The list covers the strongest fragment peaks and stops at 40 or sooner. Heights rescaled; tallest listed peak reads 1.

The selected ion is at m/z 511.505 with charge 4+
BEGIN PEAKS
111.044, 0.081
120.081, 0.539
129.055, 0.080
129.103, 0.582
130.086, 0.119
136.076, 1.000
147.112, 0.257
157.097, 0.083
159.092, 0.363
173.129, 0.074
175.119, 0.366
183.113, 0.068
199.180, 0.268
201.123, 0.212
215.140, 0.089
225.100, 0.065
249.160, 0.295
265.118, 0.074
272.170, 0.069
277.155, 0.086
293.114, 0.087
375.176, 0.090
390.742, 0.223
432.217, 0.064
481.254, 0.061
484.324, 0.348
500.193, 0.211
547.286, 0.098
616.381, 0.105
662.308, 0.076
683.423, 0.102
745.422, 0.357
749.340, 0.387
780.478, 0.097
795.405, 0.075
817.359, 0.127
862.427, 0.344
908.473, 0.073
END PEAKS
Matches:
1) FKEISNAYEVLSDDEKR, 0.90
Mods: none
Chemical formula: C89H139N23O32
Explained intensity: 38%
Cleavages seen: 6 of 16
From protein: Uncharacterized protein (LOC101246094, A0A3Q7EQV5)
Residues: 125-141
Protein's organism: Solanum lycopersicum
Observed mass: 2041.991 Da
Stretches of unproven order: F1-E9, D14-K16
Peak assignments: {"120.081": "imm F", "136.076": "imm Y", "175.119": "y1", "375.176": "y6 2+", "481.254": "y8 2+", "547.286": "y4", "662.308": "y5", "749.340": "y6", "862.427": "y7"}

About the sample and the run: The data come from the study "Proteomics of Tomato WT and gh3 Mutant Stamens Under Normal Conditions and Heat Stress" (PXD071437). The sample derives from Solanum lycopersicum. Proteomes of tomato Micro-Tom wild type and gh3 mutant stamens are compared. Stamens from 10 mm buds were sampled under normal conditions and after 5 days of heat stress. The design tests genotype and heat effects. Sample conditions: strain: Micro-Tom; material: stamens from 10 mm floral buds. Protease used: trypsin. Spectrometer: Q Exactive.